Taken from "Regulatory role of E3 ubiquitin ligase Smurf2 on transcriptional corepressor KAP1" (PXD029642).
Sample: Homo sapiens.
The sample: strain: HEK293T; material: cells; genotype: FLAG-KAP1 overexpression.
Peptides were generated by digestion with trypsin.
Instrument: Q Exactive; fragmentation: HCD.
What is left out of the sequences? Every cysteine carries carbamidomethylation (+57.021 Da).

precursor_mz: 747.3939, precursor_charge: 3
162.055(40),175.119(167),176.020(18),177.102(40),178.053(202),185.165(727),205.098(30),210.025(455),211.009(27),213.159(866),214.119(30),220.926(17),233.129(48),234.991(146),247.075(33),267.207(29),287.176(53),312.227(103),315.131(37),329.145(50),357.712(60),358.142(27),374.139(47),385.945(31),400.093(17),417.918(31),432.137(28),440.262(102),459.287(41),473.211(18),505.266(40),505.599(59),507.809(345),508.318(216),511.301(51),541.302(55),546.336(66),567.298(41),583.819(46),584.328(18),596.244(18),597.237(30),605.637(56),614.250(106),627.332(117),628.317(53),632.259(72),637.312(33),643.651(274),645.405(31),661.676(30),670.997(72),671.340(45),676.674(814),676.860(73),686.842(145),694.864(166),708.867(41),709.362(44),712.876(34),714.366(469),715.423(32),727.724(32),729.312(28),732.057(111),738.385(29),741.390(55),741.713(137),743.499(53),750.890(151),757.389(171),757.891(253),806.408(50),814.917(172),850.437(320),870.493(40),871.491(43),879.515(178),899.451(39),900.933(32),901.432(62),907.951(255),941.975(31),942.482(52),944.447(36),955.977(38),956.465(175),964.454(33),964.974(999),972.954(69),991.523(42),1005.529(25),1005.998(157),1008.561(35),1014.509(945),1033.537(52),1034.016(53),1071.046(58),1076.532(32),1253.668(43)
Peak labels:
mz,ion
175.12,y1 +R
287.18,y4++ +RLE
637.31,y10++
686.84,y11++ +V
750.89,y12++ +K
814.92,y13++ +Q
850.44,y14++ +A
907.95,y15++ +D
964.97,y16++ +N
643.65,y16+++
1014.51,y17++ +V
676.67,y17+++
1071.05,y18++ +L
714.37,y18+++
213.16,b2 +VL
312.23,b3 +V
541.30,b5 +ND
1033.54,b18++
806.41,y13-NH3++
955.98,y16-H2O++
956.47,y16-NH3++
1006.00,y17-NH3++
185.17,a2
741.39,p-H2O+++
741.71,p-NH3+++
214.12,int(VN)
315.13,int(DAQ)
329.15,int(VND)
Best hit: VLVNDAQKVT(fo)EGQQERLER (confidence 0.80)
Neutral mass: 2239.160 Da